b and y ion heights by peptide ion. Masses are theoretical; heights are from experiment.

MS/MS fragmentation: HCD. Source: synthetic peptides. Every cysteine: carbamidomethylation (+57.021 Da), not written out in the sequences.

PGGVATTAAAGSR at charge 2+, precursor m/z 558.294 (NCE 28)
155.08   24 "b2"
175.12   19 "y1"
212.10   35 "b3"
262.15   17 "y2"
311.17   62 "b4"
319.17   7 "y3"
382.21   41 "b5"
390.21   10 "y4"
461.25   20 "y5"
483.26   12 "b6"
532.28   25 "y6"
633.33   45 "y7"
734.38   68 "y8"
805.42   100 "y9"
904.48   8 "y10"
961.51   19 "y11"
1018.53   27 "y12"

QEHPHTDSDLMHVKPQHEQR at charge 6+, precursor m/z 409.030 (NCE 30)
175.12   36 "y1"
285.14   18 "y4²⁺"
303.18   48 "y2"
386.88   100 "y9³⁺"
395.17   4 "b3"
397.70   47 "y6²⁺"
430.56   30 "y10³⁺"
432.22   42 "y3"
461.75   37 "y7²⁺"
468.25   6 "y11³⁺"
511.28   28 "y8²⁺"
569.28   48 "y4"
573.95   4 "y14³⁺"
579.81   36 "y9²⁺"
645.33   5 "y10²⁺"
697.34   12 "y5"
794.39   77 "y6"
922.49   23 "y7"

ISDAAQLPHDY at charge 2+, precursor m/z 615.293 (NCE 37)
182.08   1 "y1"
201.12   11 "b2"
297.11   2 "y2"
316.15   14 "b3"
387.19   3 "b4"
434.17   49 "y3"
458.22   2 "b5"
531.22   100 "y4"
586.28   3 "b6"
644.30   10 "y5"
772.36   2 "y6"
843.40   6 "y7"
914.44   4 "y8"
1029.46   4 "y9"
1116.50   6 "y10"

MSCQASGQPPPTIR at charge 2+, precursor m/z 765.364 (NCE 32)
175.12   6 "y1"
219.08   2 "b2"
288.20   2 "y2"
379.11   3 "b3"
389.25   1 "y3"
486.30   5 "y4"
507.17   5 "b4"
578.21   6 "b5"
583.36   14 "y5"
665.24   2 "b6"
680.41   100 "y6"
722.26   2 "b7"
808.47   5 "y7"
850.32   3 "b8"
865.49   17 "y8"
947.37   1 "b9"
952.52   28 "y9"
1023.56   17 "y10"
1044.42   1 "b10"
1151.62   5 "y11"
1311.65   1 "y12"
1398.68   1 "y13"

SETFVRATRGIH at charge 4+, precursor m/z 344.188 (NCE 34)
156.08   100 "y1"
217.08   11 "b2"
269.16   2 "y2"
292.17   1 "y5²⁺"
303.85   7 "y8³⁺"
326.18   4 "y3"
327.69   3 "y6²⁺"
352.87   19 "y9³⁺"
386.56   22 "y10³⁺"
405.74   4 "y7²⁺"
455.27   28 "y8²⁺"
482.28   2 "y4"
528.81   41 "y9²⁺"
579.33   10 "y10²⁺"
583.33   4 "y5"
654.37   11 "y6"

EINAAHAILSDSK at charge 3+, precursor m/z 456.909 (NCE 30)
147.11   17 "y1"
234.14   100 "y2"
243.13   3 "b2"
275.15   2 "y5²⁺"
349.17   12 "y3"
357.18   1 "b3"
435.74   42 "y8²⁺"
436.20   29 "y4"
471.26   24 "y9²⁺"
506.77   24 "y10²⁺"
549.29   39 "y5"
563.80   49 "y11²⁺"
620.34   1 "y12²⁺"
662.37   24 "y6"
733.41   47 "y7"
870.47   20 "y8"
941.51   7 "y9"

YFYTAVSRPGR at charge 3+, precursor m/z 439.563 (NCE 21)
175.12   1 "y1"
286.67   1 "y5²⁺"
311.14   9 "b2"
329.19   1 "y3"
336.20   1 "y6²⁺"
371.72   3 "y7²⁺"
422.24   13 "y8²⁺"
474.20   1 "b3"
503.78   100 "y9²⁺"
572.33   1 "y5"
577.31   29 "y10²⁺"

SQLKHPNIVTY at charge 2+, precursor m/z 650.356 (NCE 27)
182.08   75 "y1"
216.10   48 "b2"
283.13   84 "y2"
329.18   12 "b3"
382.20   7 "y3"
403.22   68 "b7²⁺"
457.28   5 "b4"
459.76   100 "b8²⁺"
509.30   74 "b9²⁺"
542.81   4 "y9²⁺"
559.82   44 "b10²⁺"
594.34   16 "b5"
691.39   1 "b6"
706.38   11 "y6"
805.43   11 "b7"
918.52   26 "b8"
971.53   5 "y8"
1017.58   47 "b9"
1084.61   8 "y9"

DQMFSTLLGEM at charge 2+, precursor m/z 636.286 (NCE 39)
150.06   100 "y1"
244.09   86 "b2"
336.12   8 "y3"
375.13   36 "b3"
522.20   16 "b4"
710.28   3 "b6"
823.37   3 "b7"

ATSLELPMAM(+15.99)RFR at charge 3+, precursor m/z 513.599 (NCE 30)
173.09   30 "b2"
175.12   12 "y1"
260.12   2 "b3"
322.19   2 "y2"
462.73   49 "y7²⁺"
519.27   46 "y8²⁺"
583.79   94 "y9²⁺"
640.34   36 "y10²⁺"
683.85   100 "y11²⁺"
696.36   2 "y5"
734.38   6 "y12²⁺"
843.43   5 "b8"
924.45   6 "y7"

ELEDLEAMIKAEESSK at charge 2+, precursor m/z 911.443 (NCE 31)
147.11   19 "y1"
234.14   30 "y2"
243.13   77 "b2"
321.18   33 "y3"
372.18   18 "b3"
450.22   27 "y4"
487.20   61 "b4"
579.26   21 "y5"
600.29   23 "b5"
611.80   4 "y11²⁺"
650.30   76 "y6"
668.34   26 "y12²⁺"
725.86   24 "y13²⁺"
729.33   13 "b6"
778.39   88 "y7"
790.38   49 "y14²⁺"
800.37   25 "b7"
891.48   68 "y8"
931.41   11 "b8"
1022.52   77 "y9"
1044.49   5 "b9"
1093.56   100 "y10"
1222.60   76 "y11"
1335.68   23 "y12"
1450.71   26 "y13"
1579.75   11 "y14"